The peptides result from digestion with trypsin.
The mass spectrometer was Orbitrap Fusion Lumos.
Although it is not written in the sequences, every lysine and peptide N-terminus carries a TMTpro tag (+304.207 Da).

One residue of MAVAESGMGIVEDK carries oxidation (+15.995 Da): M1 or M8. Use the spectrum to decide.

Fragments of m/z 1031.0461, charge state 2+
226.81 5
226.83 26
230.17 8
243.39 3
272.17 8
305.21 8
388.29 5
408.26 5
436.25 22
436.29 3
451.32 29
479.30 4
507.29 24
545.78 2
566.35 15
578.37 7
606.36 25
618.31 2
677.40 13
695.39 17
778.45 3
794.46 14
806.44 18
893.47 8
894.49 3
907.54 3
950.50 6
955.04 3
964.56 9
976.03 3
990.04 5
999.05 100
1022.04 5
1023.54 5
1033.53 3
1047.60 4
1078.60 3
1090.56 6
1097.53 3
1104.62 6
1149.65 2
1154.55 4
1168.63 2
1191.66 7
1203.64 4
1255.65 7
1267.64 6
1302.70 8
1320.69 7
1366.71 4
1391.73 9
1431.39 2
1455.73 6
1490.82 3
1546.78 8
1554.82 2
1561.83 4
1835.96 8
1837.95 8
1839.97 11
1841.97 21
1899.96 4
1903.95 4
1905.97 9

On the basis of b1 at 436.25, b2 at 507.29 and b3 at 606.36, the site that fits is M8, not M1. The modification lies on M8, hence MAVAESGM(ox)GIVEDK.

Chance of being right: 99%
What each peak is: 999.05 precursor-CH4SO++, 451.32 y1, 606.36 b3, 507.29 b2, 436.25 b1, 806.44 b5, 695.39 y3, 566.35 y2, 794.46 y4, 677.40 b4, 964.56 y6, 1391.73 y11-CH4SO, 305.21 whole tag, 893.47 b6, 1302.70 b11-CH4SO, 1546.78 b13-CH4SO, 1191.66 y9-CH4SO, 578.37 a3, 1255.65 y9, 1320.69 y10-CH4SO, 1090.56 b9-CH4SO, 1104.62 y8-CH4SO, 1267.64 b10, 950.50 b7, 1455.73 y11, 408.26 a1, 1022.04 precursor-H2O++, 1047.60 y7-CH4SO, 1561.83 y13-CH4SO, 479.30 a2, 1366.71 b11, 1203.64 b10-CH4SO, 1154.55 b9, 1033.53 b8-CH4SO, 778.45 a5, 1097.53 b8, 907.54 y5